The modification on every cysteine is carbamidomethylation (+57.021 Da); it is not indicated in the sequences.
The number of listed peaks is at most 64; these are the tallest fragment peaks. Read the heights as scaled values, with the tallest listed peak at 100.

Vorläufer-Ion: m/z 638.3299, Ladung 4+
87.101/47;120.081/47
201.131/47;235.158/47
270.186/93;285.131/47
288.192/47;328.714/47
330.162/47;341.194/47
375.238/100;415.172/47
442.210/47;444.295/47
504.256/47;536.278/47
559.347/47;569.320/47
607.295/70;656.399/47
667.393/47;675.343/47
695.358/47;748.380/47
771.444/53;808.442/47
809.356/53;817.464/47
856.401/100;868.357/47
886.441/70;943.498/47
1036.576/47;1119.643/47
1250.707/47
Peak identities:
y3 +SLR	375.24
y5 +AL	559.35
y6 +P	656.40
y6(2+)	328.71
y7 +D	771.44
y9 +GD	943.50
b10	1036.58
b11(2+) +T	569.32
b12 +I	1250.71
b11-H2O	1119.64
RPS internal	341.19
Candidate: LRPSPGSLLDTIEDLGDDPALSLR [90%]
PTMs: none
Formula: C110H184N30O39
Theoretical neutral mass: 2549.3337 Da
Intensity explained: 31%
Backbone bonds with an ion: 8 of 23
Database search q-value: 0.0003
Order not shown by the fragments: L1-D10, E13-L15, G16-D17, A20-L21, S22-R24

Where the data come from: The biological source of the sample is Homo sapiens. Deep one-shot shotgun proteome profiling of a human induced pluripotent stem cell line using a two-meter monolithic silica C18 capillary column without prefractionation. Measurements were done in triplicate to build a customized protein database; there are no experimental groups. Tryptic digest of 4 µg cell lysate injected directly onto a 2 m, 100 µm i.d. monolithic silica C18 capillary column; 8 h gradient at 500 nL/min; TripleTOF 5600; triplicate measurements. Experimental condition: strain: induced pluripotent stem cell line 606A1, passage 46; material: cell lysate. The proteins had been digested by trypsin. For these measurements the instrument was TripleTOF 5600.